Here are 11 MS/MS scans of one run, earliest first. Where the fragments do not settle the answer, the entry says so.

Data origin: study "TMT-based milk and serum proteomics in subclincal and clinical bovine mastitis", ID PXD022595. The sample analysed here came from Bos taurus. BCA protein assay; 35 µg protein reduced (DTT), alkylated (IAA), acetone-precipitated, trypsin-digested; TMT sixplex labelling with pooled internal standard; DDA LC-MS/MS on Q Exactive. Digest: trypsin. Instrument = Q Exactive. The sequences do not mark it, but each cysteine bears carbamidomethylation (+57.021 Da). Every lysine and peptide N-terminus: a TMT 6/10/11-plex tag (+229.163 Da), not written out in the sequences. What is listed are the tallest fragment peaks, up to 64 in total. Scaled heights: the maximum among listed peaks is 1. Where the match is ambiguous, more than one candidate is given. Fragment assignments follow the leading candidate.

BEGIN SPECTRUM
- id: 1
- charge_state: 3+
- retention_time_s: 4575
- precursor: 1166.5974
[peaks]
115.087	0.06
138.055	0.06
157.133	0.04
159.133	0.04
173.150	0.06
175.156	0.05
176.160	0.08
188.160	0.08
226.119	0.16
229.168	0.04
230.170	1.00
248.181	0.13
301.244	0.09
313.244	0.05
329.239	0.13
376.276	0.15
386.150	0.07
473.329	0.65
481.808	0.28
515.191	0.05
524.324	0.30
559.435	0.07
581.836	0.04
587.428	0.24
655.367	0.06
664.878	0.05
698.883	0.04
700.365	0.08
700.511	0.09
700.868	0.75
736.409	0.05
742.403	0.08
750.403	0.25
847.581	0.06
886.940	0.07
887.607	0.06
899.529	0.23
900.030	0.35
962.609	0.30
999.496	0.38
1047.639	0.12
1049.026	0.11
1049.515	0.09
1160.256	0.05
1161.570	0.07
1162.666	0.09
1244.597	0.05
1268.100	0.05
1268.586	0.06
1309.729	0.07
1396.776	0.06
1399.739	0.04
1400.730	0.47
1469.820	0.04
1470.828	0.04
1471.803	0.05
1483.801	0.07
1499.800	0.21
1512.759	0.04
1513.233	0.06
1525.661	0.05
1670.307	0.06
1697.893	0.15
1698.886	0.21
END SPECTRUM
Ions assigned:
| m/z | ion |
|---|---|
| 376.28 | y1 +K |
| 473.33 | y2 +P |
| 887.61 | y4 +GK |
| 1047.64 | y5 +C |
| 524.32 | y5++ |
| 1162.67 | y6 +D |
| 581.84 | y6++ |
| 1309.73 | y7 +F |
| 655.37 | y7++ |
| 1396.78 | y8 +S |
| 698.88 | y8++ |
| 1483.80 | y9 +S |
| 742.40 | y9++ |
| 886.94 | y11++ +CE |
| 999.50 | y13++ +PQ |
| 1049.03 | y14++ +V |
| 1268.10 | y17++ +YCD |
| 587.43 | b1 +K |
| 700.51 | b2 +L |
| 847.58 | b3 +F |
| 962.61 | b4 +D |
| 481.81 | b4++ |
| 1400.73 | b7 +YCD |
| 700.87 | b7++ |
| 1499.80 | b8 +V |
| 750.40 | b8++ |
| 559.44 | a1 |
| 1471.80 | a8 |
| 1160.26 | prec-H2O+++ |
| 226.12 | int(PQ) |
| 386.15 | int(PQC) |
| 515.19 | int(PQCE) |
| 230.17 | whole tag |
Interpretation: KLFDYCDVPQCESSFDCGKPK isolated at M+1, firm, 99%

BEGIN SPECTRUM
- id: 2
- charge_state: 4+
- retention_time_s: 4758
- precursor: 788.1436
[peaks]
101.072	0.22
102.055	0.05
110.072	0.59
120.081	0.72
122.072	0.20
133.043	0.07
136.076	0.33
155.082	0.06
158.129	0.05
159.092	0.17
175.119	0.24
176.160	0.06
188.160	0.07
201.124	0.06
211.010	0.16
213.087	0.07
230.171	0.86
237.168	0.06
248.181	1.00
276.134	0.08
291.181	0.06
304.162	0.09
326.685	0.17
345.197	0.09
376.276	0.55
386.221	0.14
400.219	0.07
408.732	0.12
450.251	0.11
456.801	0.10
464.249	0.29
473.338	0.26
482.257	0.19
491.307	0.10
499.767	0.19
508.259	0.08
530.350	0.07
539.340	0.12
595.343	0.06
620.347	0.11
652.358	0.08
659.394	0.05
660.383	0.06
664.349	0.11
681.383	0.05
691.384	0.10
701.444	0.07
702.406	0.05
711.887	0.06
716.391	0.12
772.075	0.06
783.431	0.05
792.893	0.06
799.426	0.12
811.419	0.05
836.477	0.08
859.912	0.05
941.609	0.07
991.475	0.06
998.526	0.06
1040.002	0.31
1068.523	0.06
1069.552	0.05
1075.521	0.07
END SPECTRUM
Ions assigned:
| m/z | ion |
|---|---|
| 175.12 | y1 +R |
| 304.16 | y2 +E |
| 716.39 | y6 |
| 792.89 | y14++ |
| 991.48 | y18++ |
| 1040.00 | y19++ +P |
| 1075.52 | y20++ +A |
| 345.20 | b1 +D |
| 482.26 | b2 +H |
| 595.34 | b3 +L |
| 652.36 | b4 +G |
| 326.69 | b4++ |
| 799.43 | b5 +F |
| 400.22 | b5++ |
| 464.25 | b6++ +Q |
| 998.53 | b7 +A |
| 499.77 | b7++ |
| 1069.55 | b8 +A |
| 101.07 | imm. Q |
| 102.06 | imm. E |
| 110.07 | imm. H |
| 120.08 | imm. F |
| 159.09 | imm. W |
| 230.17 | whole tag |
Interpretation: DHLGFQAAPGPQDREPGGAWDLVAEER isolated at M+2, firm, 99%

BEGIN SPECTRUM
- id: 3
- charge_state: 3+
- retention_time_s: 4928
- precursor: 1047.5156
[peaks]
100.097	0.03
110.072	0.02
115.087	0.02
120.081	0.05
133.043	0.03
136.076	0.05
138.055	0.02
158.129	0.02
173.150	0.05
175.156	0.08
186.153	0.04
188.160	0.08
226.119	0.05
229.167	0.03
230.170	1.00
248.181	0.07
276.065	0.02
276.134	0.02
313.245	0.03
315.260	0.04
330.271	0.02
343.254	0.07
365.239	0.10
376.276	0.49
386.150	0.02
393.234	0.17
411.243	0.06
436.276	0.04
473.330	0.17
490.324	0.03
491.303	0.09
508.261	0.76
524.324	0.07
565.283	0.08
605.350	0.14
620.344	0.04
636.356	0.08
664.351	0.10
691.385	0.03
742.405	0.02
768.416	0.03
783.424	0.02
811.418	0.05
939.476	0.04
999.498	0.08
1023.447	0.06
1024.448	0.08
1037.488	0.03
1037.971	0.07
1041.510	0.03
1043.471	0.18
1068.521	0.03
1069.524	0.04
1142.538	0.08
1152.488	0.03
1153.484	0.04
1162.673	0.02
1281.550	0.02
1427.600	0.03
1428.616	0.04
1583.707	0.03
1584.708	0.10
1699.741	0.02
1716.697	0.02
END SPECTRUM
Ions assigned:
| m/z | ion |
|---|---|
| 376.28 | y1 +K |
| 473.33 | y2 +P |
| 524.32 | y5++ +CGK |
| 1162.67 | y6 +D |
| 742.41 | y9++ +SSF |
| 999.50 | y13++ |
| 343.25 | b1 +L |
| 490.32 | b2 +F |
| 605.35 | b3 +D |
| 768.42 | b4 +Y |
| 1043.47 | b6 +CD |
| 1142.54 | b7 +V |
| 315.26 | a1 |
| 1041.51 | prec-NH3+++ |
| 386.15 | int(PQC) |
| 120.08 | imm. F |
| 133.04 | imm. C(cam) |
| 136.08 | imm. Y |
| 230.17 | whole tag |
Interpretation: LFDYCDVPQCESSFDCGKPK isolated at M+1, firm, 99%

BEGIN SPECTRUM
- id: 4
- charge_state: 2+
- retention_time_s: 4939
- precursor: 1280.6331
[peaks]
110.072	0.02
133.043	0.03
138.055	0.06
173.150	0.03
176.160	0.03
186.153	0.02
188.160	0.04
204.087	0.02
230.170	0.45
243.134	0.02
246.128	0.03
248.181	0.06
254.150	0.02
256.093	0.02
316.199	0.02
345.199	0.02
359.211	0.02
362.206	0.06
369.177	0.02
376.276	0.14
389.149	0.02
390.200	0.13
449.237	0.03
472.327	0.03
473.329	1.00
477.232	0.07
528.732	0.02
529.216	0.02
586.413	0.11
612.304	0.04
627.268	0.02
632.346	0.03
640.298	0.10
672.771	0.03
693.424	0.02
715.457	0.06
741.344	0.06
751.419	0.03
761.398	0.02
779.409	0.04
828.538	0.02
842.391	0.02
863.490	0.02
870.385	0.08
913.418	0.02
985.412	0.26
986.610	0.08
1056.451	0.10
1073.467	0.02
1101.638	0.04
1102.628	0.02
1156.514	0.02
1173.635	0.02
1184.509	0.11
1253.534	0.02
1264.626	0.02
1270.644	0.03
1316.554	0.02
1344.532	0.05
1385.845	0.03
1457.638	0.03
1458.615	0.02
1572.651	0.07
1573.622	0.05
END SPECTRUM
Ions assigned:
| m/z | ion |
|---|---|
| 376.28 | y1 +K |
| 473.33 | y2 +P |
| 586.41 | y3 +I |
| 715.46 | y4 +E |
| 828.54 | y5 +I |
| 986.61 | y7 +GT |
| 1101.64 | y8 +D |
| 390.20 | b1 +C |
| 477.23 | b2 +S |
| 640.30 | b3 +Y |
| 741.34 | b4 +T |
| 870.39 | b5 +E |
| 985.41 | b6 +D |
| 1056.45 | b7 +A |
| 1184.51 | b8 +Q |
| 1344.53 | b9 +C |
| 1572.65 | b11 +ID |
| 362.21 | a1 |
| 449.24 | a2 |
| 612.30 | a3 |
| 842.39 | a5 |
| 1156.51 | a8 |
| 1316.55 | a9 |
| 243.13 | int(IE) |
| 389.15 | int(CID) |
| 133.04 | imm. C(cam) |
| 230.17 | whole tag |
Interpretation: CSYTEDAQCIDGTIEIPK isolated at M+2, firm, 99%

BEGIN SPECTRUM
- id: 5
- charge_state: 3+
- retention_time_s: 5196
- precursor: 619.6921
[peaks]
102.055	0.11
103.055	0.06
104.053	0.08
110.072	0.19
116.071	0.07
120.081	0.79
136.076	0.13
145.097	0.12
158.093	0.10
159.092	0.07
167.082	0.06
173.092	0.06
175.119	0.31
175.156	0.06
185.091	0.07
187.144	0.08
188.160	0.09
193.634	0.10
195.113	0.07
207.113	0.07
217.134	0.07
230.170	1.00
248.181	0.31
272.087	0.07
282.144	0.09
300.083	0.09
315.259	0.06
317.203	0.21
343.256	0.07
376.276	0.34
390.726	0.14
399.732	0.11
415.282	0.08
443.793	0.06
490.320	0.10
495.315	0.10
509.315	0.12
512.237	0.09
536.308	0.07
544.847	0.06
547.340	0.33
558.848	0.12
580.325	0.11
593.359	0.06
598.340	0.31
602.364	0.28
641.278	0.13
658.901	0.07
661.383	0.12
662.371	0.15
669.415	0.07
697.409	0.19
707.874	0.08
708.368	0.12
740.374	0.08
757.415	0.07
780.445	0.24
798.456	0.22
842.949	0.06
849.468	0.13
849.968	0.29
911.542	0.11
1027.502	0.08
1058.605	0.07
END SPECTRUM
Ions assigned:
| m/z | ion |
|---|---|
| 175.12 | y1 +R |
| 740.37 | y6 |
| 1027.50 | y9 +GMV |
| 757.42 | y11++ +KE |
| 343.26 | b1 +L |
| 415.28 | b3++ +KE |
| 443.79 | b4++ +G |
| 509.32 | b5++ +M |
| 558.85 | b6++ +V |
| 602.36 | b7++ +S |
| 658.90 | b8++ +I |
| 158.09 | y1-NH3 |
| 593.36 | b7-H2O++ |
| 315.26 | a1 |
| 102.06 | imm. E |
| 104.05 | imm. M |
| 120.08 | imm. F |
| 230.17 | whole tag |
Interpretation: LKEGMVSIMSFR isolated at M+1, firm, 99%

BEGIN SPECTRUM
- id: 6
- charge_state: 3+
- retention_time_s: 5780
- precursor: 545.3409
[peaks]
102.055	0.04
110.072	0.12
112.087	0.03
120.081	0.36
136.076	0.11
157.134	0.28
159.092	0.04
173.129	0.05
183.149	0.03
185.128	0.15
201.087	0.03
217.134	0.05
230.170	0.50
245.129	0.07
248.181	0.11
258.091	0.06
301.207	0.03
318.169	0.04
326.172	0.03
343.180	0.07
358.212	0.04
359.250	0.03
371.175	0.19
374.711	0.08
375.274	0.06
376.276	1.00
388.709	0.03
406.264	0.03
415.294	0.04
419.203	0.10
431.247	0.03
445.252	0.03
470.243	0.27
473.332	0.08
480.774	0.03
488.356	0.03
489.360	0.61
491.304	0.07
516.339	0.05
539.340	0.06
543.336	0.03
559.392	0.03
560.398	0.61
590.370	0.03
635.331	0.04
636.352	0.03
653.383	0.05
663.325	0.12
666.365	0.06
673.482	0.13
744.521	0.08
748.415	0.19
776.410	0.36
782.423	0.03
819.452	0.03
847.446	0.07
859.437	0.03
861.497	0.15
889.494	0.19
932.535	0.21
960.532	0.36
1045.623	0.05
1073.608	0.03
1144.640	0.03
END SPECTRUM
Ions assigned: none
Interpretation: not identified

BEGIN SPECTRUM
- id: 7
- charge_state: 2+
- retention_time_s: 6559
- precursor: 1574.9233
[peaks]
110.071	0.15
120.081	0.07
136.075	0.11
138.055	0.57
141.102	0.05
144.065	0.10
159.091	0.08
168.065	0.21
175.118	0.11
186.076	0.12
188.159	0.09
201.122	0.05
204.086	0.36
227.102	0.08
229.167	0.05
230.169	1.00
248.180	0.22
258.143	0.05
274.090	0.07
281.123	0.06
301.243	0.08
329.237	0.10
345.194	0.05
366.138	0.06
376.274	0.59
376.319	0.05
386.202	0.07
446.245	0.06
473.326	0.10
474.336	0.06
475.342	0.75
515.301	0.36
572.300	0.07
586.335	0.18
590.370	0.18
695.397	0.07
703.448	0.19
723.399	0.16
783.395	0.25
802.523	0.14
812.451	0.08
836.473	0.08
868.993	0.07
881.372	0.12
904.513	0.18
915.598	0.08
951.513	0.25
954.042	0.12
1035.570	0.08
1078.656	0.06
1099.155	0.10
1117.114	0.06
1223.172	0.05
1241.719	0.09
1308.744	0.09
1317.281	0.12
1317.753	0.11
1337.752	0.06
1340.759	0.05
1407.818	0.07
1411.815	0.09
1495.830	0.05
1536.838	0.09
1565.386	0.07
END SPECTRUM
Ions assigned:
| m/z | ion |
|---|---|
| 376.27 | y1 +K |
| 475.34 | y2 +V |
| 590.37 | y3 +D |
| 703.45 | y4 +L |
| 802.52 | y5 +V |
| 915.60 | y6 +L |
| 1078.66 | y7 +Y |
| 1241.72 | y8 +Y |
| 1411.82 | y10 +AV |
| 1099.16 | y15++ |
| 1317.28 | y19++ |
| 329.24 | b1 +V |
| 515.30 | b3 +AD |
| 586.34 | b4 +A |
| 723.40 | b5 +H |
| 836.47 | b6 +L |
| 951.51 | b7 +D |
| 1308.74 | b8 +K |
| 1407.82 | b9 +V |
| 1536.84 | b10 +E |
| 812.45 | b11++ +S |
| 868.99 | b12++ +I |
| 904.51 | b13++ +A |
| 954.04 | b14++ +V |
| 1035.57 | b15++ +Y |
| 1117.11 | b16++ +Y |
| 1223.17 | b18++ +LV |
| 301.24 | a1 |
| 695.40 | a5 |
| 1565.39 | prec-H2O++ |
| 201.12 | int(SI) |
| 110.07 | imm. H |
| 136.08 | imm. Y |
| 230.17 | whole tag |
Interpretation: VADAHLDKVESIAVYYLVLDVK isolated at M+1, firm, 99%

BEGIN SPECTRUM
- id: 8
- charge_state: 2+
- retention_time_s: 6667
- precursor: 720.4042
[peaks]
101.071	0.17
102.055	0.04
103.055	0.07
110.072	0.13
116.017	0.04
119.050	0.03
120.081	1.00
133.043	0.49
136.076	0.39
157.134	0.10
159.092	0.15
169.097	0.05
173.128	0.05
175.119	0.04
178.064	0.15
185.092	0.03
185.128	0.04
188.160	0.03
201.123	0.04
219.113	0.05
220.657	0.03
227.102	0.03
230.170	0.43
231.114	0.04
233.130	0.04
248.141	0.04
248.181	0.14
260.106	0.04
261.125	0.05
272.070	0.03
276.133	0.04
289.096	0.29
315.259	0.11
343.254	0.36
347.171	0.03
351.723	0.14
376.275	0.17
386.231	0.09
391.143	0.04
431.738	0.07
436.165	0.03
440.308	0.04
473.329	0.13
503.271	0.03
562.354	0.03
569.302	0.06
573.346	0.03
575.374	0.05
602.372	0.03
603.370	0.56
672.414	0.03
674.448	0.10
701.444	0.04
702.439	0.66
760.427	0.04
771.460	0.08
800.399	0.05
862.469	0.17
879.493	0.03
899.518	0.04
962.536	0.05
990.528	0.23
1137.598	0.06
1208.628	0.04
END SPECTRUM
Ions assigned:
| m/z | ion |
|---|---|
| 343.25 | b1 +L |
| 440.31 | b2 +P |
| 603.37 | b3 +Y |
| 702.44 | b4 +V |
| 862.47 | b5 +C |
| 990.53 | b6 +Q |
| 1137.60 | b7 +F |
| 1208.63 | b8 +A |
| 315.26 | a1 |
| 575.37 | a3 |
| 674.45 | a4 |
| 962.54 | a6 |
| 157.13 | int(AI-CO) |
| 185.13 | int(AI) |
| 219.11 | int(FA) |
| 233.13 | int(PY-CO) |
| 248.14 | int(QF-CO) |
| 260.11 | int(VC) |
| 261.13 | int(PY) |
| 276.13 | int(QF) |
| 289.10 | int(CQ) |
| 347.17 | int(QFA) |
| 436.17 | int(CQF) |
| 101.07 | imm. Q |
| 120.08 | imm. F |
| 133.04 | imm. C(cam) |
| 136.08 | imm. Y |
| 230.17 | whole tag |
Interpretation: LPYVCQFAIV isolated at M+1, firm, 99%

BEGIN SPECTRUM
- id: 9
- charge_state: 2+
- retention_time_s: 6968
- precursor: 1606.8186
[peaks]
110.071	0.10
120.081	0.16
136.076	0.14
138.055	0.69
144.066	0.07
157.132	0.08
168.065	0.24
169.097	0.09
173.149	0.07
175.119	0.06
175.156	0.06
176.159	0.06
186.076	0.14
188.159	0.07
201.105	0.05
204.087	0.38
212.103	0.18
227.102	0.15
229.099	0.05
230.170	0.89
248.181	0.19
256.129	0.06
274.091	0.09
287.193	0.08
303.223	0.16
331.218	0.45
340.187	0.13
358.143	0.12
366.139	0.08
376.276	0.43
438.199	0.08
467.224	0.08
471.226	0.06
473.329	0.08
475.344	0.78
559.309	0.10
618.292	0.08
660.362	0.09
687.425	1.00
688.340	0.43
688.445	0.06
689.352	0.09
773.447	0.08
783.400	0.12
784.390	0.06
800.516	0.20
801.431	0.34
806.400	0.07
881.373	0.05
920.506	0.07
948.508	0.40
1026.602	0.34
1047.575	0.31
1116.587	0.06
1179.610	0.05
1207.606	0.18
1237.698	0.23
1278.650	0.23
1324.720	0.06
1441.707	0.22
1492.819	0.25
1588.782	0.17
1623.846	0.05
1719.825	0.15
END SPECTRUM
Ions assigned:
| m/z | ion |
|---|---|
| 376.28 | y1 +K |
| 475.34 | y2 +V |
| 687.43 | y4 +PD |
| 800.52 | y5 +L |
| 1026.60 | y7 +PE |
| 1237.70 | y9 +PN |
| 1324.72 | y10 +S |
| 1492.82 | y12 +PA |
| 1623.85 | y13 +M |
| 331.22 | b1 +T |
| 559.31 | b3 +PM |
| 801.43 | b5 +EI |
| 948.51 | b6 +F |
| 1047.58 | b7 +V |
| 1207.61 | b8 +C |
| 1278.65 | b9 +A |
| 1441.71 | b10 +Y |
| 1588.78 | b11 +F |
| 1719.83 | b12 +M |
| 303.22 | a1 |
| 773.45 | a5 |
| 920.51 | a6 |
| 1179.61 | a8 |
| 169.10 | int(PA) |
| 201.11 | int(PM-CO) |
| 212.10 | int(PN) |
| 227.10 | int(PE) |
| 229.10 | int(PM) |
| 256.13 | int(PAS) |
| 340.19 | int(PEL) |
| 358.14 | int(PME) |
| 438.20 | int(PNPE) |
| 467.22 | int(PASPN) |
| 471.23 | int(PMEI) |
| 618.29 | int(PMEIF) |
| 120.08 | imm. F |
| 136.08 | imm. Y |
| 230.17 | whole tag |
Interpretation: TPMEIFVCAYFMPASPNPELPDVK isolated at M+1, firm, 99%

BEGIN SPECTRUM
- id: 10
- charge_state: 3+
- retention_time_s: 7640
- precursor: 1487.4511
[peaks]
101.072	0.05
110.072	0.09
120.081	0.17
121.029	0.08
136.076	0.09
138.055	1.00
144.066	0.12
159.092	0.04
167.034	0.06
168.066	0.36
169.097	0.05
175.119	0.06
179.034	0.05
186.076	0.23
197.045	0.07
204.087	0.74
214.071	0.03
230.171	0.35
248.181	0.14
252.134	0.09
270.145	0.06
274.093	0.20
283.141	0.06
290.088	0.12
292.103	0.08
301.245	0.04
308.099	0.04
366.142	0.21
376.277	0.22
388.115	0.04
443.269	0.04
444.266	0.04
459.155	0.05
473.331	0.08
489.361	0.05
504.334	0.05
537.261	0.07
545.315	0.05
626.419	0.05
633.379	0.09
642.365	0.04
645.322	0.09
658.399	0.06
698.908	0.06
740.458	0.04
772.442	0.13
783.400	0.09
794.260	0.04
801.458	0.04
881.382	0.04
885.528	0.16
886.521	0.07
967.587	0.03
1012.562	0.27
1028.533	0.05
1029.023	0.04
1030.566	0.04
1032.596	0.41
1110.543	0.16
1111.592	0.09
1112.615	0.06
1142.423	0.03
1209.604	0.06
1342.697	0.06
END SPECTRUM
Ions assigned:
| m/z | ion |
|---|---|
| 376.28 | y1 +K |
| 489.36 | y2 +L |
| 626.42 | y3 +H |
| 740.46 | y4 +N |
| 967.59 | y6 +NL |
| 444.27 | b2 +VD |
| 545.32 | b3 +T |
| 658.40 | b4 +I |
| 772.44 | b5 +N |
| 885.53 | b6 +L |
| 1032.60 | b7 +F |
| 1112.62 | b8-NH3 |
| 301.25 | a1 |
| 252.13 | int(PAT-H2O) |
| 270.15 | int(PAT) |
| 283.14 | int(PGQ) |
| 645.32 | int(PATLFD) |
| 101.07 | imm. Q |
| 110.07 | imm. H |
| 120.08 | imm. F |
| 159.09 | imm. W |
| 230.17 | whole tag |
Interpretation: VDTINLFPATLFDALMVAQNPGQWMLSCQNLNHLK isolated at M+2, good, 85%

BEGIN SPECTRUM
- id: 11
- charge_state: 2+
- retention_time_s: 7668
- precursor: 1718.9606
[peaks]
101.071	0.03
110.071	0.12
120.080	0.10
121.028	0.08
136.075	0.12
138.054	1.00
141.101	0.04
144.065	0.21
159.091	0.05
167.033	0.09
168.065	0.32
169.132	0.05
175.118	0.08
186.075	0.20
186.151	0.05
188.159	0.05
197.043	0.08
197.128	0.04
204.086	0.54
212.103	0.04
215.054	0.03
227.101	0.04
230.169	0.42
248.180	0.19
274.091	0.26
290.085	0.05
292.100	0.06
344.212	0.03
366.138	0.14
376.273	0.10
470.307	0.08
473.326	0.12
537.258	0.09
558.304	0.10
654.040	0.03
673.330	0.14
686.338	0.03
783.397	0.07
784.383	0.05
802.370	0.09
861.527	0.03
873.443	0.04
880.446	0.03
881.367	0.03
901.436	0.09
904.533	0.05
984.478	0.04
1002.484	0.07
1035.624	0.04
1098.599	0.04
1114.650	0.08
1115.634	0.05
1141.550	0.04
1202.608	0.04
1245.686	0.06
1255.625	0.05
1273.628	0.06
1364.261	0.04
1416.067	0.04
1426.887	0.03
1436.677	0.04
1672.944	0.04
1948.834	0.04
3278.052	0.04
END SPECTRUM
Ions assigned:
| m/z | ion |
|---|---|
| 175.12 | y1 +R |
| 470.31 | y4 +PVV |
| 904.53 | y8 |
| 1114.65 | y10 +PL |
| 1245.69 | y11 +M |
| 344.21 | b2 +GG |
| 558.30 | b4 +VD |
| 673.33 | b5 +D |
| 802.37 | b6 +E |
| 901.44 | b7 +V |
| 1002.48 | b8 +T |
| 1202.61 | b10 +LS |
| 1273.63 | b11 +A |
| 1436.68 | b12 +Y |
| 984.48 | b8-H2O |
| 1255.63 | b11-H2O |
| 873.44 | a7 |
| 110.07 | imm. H |
| 136.08 | imm. Y |
| 230.17 | whole tag |
Interpretation: GGVDDEVTLSAYITIALLEMPLPVTHPVVR isolated at M+2, good, 90%